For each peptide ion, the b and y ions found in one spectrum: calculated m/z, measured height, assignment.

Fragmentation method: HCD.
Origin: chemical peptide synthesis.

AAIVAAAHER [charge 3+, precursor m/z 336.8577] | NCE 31
143.081 [0.26] = b2,
175.119 [0.25] = y1,
221.114 [0.18] = y3++,
256.166 [0.03] = b3,
256.632 [0.16] = y4++,
292.151 [0.25] = y5++,
304.162 [0.10] = y2,
327.670 [0.38] = y6++,
355.234 [0.01] = b4,
377.204 [0.15] = y7++,
441.220 [0.23] = y3,
512.258 [0.36] = y4,
583.295 [0.59] = y5,
654.332 [1.00] = y6,
753.400 [0.25] = y7

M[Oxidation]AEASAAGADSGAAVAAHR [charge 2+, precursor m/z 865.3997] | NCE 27
175.119 [0.08] = y1,
219.080 [0.25] = b2,
312.178 [0.16] = y2,
348.122 [0.31] = b3,
383.215 [0.20] = y3,
419.159 [0.15] = b4,
454.252 [0.23] = y4,
506.192 [0.12] = b5,
553.320 [0.12] = y5,
577.229 [0.14] = b6,
624.358 [0.12] = y6,
648.266 [0.19] = b7,
656.324 [0.08] = y15++,
691.842 [0.07] = y16++,
705.287 [0.07] = b8,
752.416 [0.16] = y8,
756.363 [0.14] = y17++,
776.324 [0.05] = b9,
839.448 [0.30] = y9,
891.351 [0.08] = b10,
954.475 [0.30] = y10,
1025.512 [0.17] = y11,
1082.534 [1.00] = y12,
1153.571 [0.69] = y13,
1224.608 [0.37] = y14,
1311.640 [0.43] = y15,
1347.584 [0.04] = b16,
1382.677 [0.29] = y16,
1511.720 [0.05] = y17

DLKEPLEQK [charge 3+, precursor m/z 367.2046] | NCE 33
138.089 [0.02] = y2++,
147.113 [1.00] = y1,
229.118 [0.09] = b2,
243.632 [0.03] = b4++,
275.171 [0.18] = y2,
292.158 [0.08] = b5++,
307.679 [0.05] = y5++,
357.213 [0.12] = b3,
404.214 [0.18] = y3,
436.248 [0.08] = y7++,
486.256 [0.53] = b4,
492.790 [0.03] = y8++,
517.298 [0.13] = y4,
583.309 [0.21] = b5,
614.351 [0.21] = y5,
743.393 [0.04] = y6

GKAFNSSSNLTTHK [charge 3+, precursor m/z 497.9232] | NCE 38
147.113 [0.20] = y1,
186.124 [0.50] = b2,
243.637 [0.04] = y4++,
257.161 [0.19] = b3,
259.640 [0.03] = b5++,
284.172 [0.85] = y2,
300.179 [0.04] = y5++,
303.156 [0.06] = b6++,
357.201 [0.05] = y6++,
385.219 [0.52] = y3,
400.717 [0.03] = y7++,
404.229 [0.17] = b4,
444.233 [0.07] = y8++,
486.267 [1.00] = y4,
487.749 [0.04] = y9++,
518.272 [0.15] = b5,
544.770 [0.03] = y10++,
599.351 [0.44] = y5,
605.304 [0.15] = b6,
618.304 [0.02] = y11++,
692.336 [0.06] = b7,
713.394 [0.29] = y6,
779.368 [0.06] = b8,
800.426 [0.32] = y7,
887.458 [0.15] = y8,
893.411 [0.15] = b9,
974.490 [0.14] = y9,
1006.495 [0.01] = b10,
1088.533 [0.07] = y10

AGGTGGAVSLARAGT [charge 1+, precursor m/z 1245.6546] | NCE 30
475.262 [0.22] = y5,
571.283 [0.37] = b8,
588.346 [0.22] = y6,
675.378 [0.23] = y7,
771.400 [0.31] = b10,
998.538 [1.00] = b12,
1069.575 [0.28] = b13,
1117.596 [0.17] = y13,
1126.596 [0.28] = b14

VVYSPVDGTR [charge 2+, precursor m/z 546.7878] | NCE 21
175.119 [0.01] = y1,
199.144 [0.33] = b2,
322.672 [0.08] = y6++,
333.188 [0.01] = y3,
362.207 [0.07] = b3,
366.188 [0.01] = y7++,
447.719 [0.14] = y8++,
448.215 [0.05] = y4,
449.239 [0.07] = b4,
497.254 [0.02] = y9++,
546.292 [1.00] = b5,
547.283 [0.60] = y5,
644.336 [0.21] = y6,
731.368 [0.16] = y7,
894.432 [0.53] = y8,
993.500 [0.01] = y9

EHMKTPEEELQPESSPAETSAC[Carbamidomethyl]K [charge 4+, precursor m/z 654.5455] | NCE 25
147.113 [0.04] = y1,
307.143 [0.06] = y2,
378.181 [0.04] = y3,
432.200 [0.91] = y8++,
451.543 [0.06] = b11+++,
465.213 [0.09] = y4,
475.716 [0.13] = y9++,
526.244 [0.06] = b4,
526.908 [0.06] = b13+++,
555.919 [0.03] = b14+++,
556.240 [0.09] = b9++,
566.260 [0.16] = y5,
612.782 [0.15] = b10++,
627.292 [0.10] = b5,
632.280 [0.18] = y12++,
676.811 [1.00] = b11++,
695.303 [0.16] = y6,
725.338 [0.03] = b12++,
766.340 [0.17] = y7,
789.859 [0.13] = b13++,
833.375 [0.08] = b14++,
863.393 [0.56] = y8,
876.891 [0.12] = b15++,
950.425 [0.08] = y9,
1037.457 [0.20] = y10,
1352.615 [0.14] = b11

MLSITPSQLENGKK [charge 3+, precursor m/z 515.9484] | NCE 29
147.113 [0.17] = y1,
245.132 [0.37] = b2,
275.208 [0.02] = y2,
332.164 [0.07] = b3,
332.229 [0.02] = y3,
446.272 [0.11] = y4,
452.248 [0.07] = y8++,
500.775 [1.00] = y9++,
546.296 [0.06] = b5,
551.299 [0.85] = y10++,
575.315 [0.17] = y5,
607.841 [0.07] = y11++,
643.348 [0.09] = b6,
651.357 [0.45] = y12++,
688.399 [0.20] = y6,
707.899 [0.20] = y13++,
816.457 [0.09] = y7,
903.489 [0.15] = y8,
1000.542 [0.89] = y9,
1101.590 [0.21] = y10